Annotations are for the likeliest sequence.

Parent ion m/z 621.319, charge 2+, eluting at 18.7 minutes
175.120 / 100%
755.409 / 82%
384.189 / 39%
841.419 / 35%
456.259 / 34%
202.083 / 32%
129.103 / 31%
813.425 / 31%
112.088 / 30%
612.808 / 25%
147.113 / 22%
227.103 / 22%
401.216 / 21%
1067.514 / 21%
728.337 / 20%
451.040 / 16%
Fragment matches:
112.09  imm(R-NH3)
175.12  y(1)
202.08  b(2)
227.10  int(PE)
384.19  y(3)-NH3
401.22  y(3)
456.26  y(8)^2
612.81  precursor-NH3^2
728.34  b(7)
755.41  y(7)
813.43  a(8)
841.42  b(8)
1067.51  b(10)
Peptide: SNERPSGIPER (confident, 99%)
Modified residues: none | Monoisotopic mass: 1240.6160 Da | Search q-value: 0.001 | Measured neutral mass: 1240.623 Da | Order not fixed by the main ion series: S1-N2, P5-G7, P9-E10

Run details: The sample derives from Equus caballus. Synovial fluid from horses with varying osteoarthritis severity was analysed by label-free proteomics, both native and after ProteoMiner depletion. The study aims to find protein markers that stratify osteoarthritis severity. Sample details: material: synovial fluid; extract: native (no depletion). Enzyme used for proteolysis: trypsin. Data were collected on Q Exactive.